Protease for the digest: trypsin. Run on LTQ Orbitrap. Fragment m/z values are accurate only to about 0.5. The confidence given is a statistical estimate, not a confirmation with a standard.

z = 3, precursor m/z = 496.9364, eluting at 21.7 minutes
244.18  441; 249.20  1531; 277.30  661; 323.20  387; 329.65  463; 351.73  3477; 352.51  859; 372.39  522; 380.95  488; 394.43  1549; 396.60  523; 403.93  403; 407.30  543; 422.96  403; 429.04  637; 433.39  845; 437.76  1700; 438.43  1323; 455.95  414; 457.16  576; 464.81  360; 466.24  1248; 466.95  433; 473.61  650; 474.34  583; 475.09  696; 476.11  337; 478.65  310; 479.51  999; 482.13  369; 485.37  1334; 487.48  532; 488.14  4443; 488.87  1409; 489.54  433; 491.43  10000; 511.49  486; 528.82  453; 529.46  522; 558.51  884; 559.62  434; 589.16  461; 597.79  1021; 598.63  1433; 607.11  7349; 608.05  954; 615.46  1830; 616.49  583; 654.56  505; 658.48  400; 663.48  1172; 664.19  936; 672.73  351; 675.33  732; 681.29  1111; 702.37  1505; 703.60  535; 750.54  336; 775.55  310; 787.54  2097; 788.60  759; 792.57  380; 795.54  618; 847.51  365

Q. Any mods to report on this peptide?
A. No, there is none to report.

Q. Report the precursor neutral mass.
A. 1487.787 Da, from (m/z − 1.00728) × 3.

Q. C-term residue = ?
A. Lysine, symbol K.

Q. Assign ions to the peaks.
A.
* 491.43 = precursor-18^3
* 607.11 = y10^2
* 351.73 = y6^2
* 787.54 = b6
* 615.46 = y5
* 437.76 = b7^2
* 394.43 = b6^2
* 249.20 = a2
* 702.37 = y6
* 466.24 = b8^2
* 558.51 = y4
* 433.39 = b3
* 788.60 = b6 isotope
* 277.30 = b2
* 616.49 = y5 isotope
* 372.39 = y3
* 244.18 = y2
* 658.48 = b5

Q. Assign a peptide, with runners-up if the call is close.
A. {"YLRPQESGWKPK": "very high, 99%"}

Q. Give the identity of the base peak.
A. The identity of the m/z 491.43 peak is precursor-18^3: the whole peptide after loss of water.

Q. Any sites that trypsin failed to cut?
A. No site was missed.

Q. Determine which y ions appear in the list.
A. y2, y3, y4, y5, y6 and y10.

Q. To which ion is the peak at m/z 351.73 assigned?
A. The annotation at m/z 351.73 is y6^2, which stands for the last 6 residues (SGWKPK), charge 2+.